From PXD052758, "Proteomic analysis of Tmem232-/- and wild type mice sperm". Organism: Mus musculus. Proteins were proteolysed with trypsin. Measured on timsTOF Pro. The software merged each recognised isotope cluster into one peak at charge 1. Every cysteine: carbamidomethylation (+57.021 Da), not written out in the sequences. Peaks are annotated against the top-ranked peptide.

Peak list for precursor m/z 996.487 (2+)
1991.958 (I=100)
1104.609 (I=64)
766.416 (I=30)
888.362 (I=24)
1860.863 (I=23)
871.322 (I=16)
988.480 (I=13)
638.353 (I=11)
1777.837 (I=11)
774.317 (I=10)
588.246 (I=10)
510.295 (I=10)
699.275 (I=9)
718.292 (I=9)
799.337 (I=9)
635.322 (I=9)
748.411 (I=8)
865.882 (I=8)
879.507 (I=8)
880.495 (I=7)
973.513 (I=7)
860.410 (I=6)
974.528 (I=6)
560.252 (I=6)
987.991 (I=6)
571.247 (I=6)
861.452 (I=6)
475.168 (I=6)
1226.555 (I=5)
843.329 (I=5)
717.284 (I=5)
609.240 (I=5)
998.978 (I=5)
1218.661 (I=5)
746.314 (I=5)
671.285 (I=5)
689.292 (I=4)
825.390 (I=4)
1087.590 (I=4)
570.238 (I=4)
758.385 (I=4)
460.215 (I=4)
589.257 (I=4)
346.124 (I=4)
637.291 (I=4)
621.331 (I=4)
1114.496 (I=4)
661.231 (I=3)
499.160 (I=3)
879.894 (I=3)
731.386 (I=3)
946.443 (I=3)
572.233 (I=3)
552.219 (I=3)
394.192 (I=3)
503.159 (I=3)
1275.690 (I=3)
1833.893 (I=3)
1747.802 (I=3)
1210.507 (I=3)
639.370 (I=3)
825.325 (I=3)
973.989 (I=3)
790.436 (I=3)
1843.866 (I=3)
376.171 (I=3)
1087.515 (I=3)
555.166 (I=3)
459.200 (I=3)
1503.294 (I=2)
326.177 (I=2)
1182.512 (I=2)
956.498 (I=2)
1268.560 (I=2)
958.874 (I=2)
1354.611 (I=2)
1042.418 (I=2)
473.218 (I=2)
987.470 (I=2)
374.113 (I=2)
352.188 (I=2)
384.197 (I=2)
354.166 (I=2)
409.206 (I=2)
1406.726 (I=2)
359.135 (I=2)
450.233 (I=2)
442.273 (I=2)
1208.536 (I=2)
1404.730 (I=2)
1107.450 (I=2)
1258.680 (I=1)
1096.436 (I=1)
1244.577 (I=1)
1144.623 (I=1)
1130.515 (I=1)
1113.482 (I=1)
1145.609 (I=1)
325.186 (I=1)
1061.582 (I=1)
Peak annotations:
- y(4), 510.295
- y(5), 638.353
- y(6), 766.416
- y(7), 879.507
- y(9), 1104.609
- y(10), 1218.661
- y(11), 1275.690
- y(12), 1404.730
- y(15), 1777.837
- b(4), 459.200
- b(5), 588.246
- b(6), 717.284
- b(7), 774.317
- b(8), 888.362
- b(10), 1113.482
- b(11), 1226.555
- b(12), 1354.611
- b(15), 1747.802
- b(16), 1860.863
- y(5)-NH3, 621.331
- y(9)-NH3, 1087.590
- y(13)-H2O(2+), 758.385
- b(3)-H2O, 326.177
- b(5)-H2O, 570.238
- b(6)-H2O, 699.275
- b(8)-NH3, 871.322
- b(10)-NH3, 1096.436
- b(11)-H2O, 1208.536
- b(15)-NH3(2+), 865.882
- b(16)-NH3, 1843.866
- parent-H2O(2+), 987.470
- parent-NH3(2+), 987.991
- parent, 1991.958
- internal-TED, 346.124
- internal-TEDE, 475.168
- internal-EDEE, 503.159
Top hit: LTEDEEGNPQLQQHQLI
Match confidence: 0.99
Other candidates: none
Elemental formula: C84H134N24O32
Monoisotopic mass: 1990.9596 Da
Share of listed intensity explained: 63%
Backbone bonds with an ion: 12 of 16
From protein: Pyruvate dehydrogenase protein X component, mitochondrial (Pdhx, Q8BKZ9)
Measured neutral mass: 1990.959 Da
Peptide ends: one end was not made by the enzyme